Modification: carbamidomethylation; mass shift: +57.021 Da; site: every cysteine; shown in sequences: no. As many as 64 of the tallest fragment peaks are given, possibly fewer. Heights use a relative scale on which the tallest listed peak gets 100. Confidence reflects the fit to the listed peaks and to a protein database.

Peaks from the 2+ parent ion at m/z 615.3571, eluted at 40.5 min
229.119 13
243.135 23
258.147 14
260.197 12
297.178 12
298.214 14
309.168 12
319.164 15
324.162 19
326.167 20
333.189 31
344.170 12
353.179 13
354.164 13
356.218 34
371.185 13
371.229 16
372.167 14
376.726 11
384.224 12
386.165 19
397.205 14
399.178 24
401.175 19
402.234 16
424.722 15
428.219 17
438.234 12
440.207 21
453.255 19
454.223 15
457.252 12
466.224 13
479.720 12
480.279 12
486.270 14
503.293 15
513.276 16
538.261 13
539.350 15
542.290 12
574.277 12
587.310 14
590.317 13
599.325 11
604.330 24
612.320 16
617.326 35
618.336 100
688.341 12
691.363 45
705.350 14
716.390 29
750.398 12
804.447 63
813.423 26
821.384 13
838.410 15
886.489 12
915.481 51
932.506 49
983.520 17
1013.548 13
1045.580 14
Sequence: ALIQLSSEQLK
Est. probability: 0.99
Next best: none in contention
Modified residues: none; Chemical formula: C54H96N14O18; Theoretical neutral mass: 1228.7027 Da; Precursor error: -2.5 ppm; Share of listed intensity explained: 24%; Backbone bonds with an ion: 6 of 10; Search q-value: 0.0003; Precursor neutral mass: 1228.700 Da; Order not shown by the fragments: A1-L2, S7-Q9, L10-K11
Peaks accounted for: y2 = 260.20, b3 = 298.21, y3-17 = 371.23, b5 = 539.35, y5 = 604.33, y6 = 691.36, y7 = 804.45, y8-17 = 915.48, y8 = 932.51, y9 = 1045.58

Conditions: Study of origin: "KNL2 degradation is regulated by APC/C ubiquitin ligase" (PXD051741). Source species: Arabidopsis thaliana. Conditions of this sample: extract: IgG bead affinity purification, in-gel tryptic digest. Proteolytic enzyme: trypsin. Mass spectrometer: maXis.